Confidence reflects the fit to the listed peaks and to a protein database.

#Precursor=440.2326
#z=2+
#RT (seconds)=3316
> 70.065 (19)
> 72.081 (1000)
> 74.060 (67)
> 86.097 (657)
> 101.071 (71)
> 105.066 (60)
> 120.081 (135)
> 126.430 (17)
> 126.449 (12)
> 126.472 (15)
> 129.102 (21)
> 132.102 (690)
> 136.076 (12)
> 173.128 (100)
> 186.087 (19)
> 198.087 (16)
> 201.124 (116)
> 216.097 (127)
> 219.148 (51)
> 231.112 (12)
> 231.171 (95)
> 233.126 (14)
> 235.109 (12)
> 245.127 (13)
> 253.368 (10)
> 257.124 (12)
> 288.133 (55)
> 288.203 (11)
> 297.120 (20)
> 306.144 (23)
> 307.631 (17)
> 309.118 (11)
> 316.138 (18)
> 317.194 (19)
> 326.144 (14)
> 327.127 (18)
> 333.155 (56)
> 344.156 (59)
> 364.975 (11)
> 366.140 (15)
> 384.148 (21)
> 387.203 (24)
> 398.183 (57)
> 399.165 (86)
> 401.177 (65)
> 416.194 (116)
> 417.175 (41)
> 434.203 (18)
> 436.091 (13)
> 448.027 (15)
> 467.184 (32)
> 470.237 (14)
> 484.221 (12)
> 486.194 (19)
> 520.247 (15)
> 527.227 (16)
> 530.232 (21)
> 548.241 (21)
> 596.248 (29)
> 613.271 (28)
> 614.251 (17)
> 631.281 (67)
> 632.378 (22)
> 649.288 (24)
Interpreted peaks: 132.10 [y1] | 231.17 [y2] | 216.10 [b2] | 344.16 [b3] | 401.18 [b4] | 548.24 [b5] | 649.29 [b6] | 198.09 [b2-H2O] | 326.14 [b3-H2O] | 327.13 [b3-NH3] | 384.15 [b4-NH3] | 530.23 [b5-H2O] | 631.28 [b6-H2O] | 520.25 [a5] | 173.13 [int. TV-CO] | 186.09 [int. QG] | 201.12 [int. TV] | 257.12 [int. QQ] | 288.13 [int. GFT-H2O] | 306.14 [int. GFT] | 333.16 [int. QGF] | 434.20 [int. QGFT] | 72.08 [Imm-V] | 74.06 [Imm-T] | 86.10 [Imm-L/I] | 101.07 [Imm-Q] | 120.08 [Imm-F]
Sequence: SQQGFTVL
Confidence: 0.98
Chemical formula: C39H62N10O13 | Monoisotopic mass: 878.4498 Da | Precursor mass error: +1.0 ppm | Cleavages seen: 6 of 7 | Protein: Sulfate adenylyltransferase (MET3, A0A8S8ZFK8) | Protein positions: 393-400 | Neutral mass: 878.451 Da | Residues the ladder does not order: S1-Q2

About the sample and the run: The sample was prepared from Sordaria macrospora. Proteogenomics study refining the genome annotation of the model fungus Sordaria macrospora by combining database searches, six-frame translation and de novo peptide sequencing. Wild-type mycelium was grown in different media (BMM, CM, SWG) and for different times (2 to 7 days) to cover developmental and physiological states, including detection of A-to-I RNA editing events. Sample details: strain: R19027 (wild type); genotype: wild type; genome: PRJNA391581; material: mycelium; time: 7 days; medium: BMM liquid medium; method: trypsin digestion, pH 8. Proteolysis: trypsin.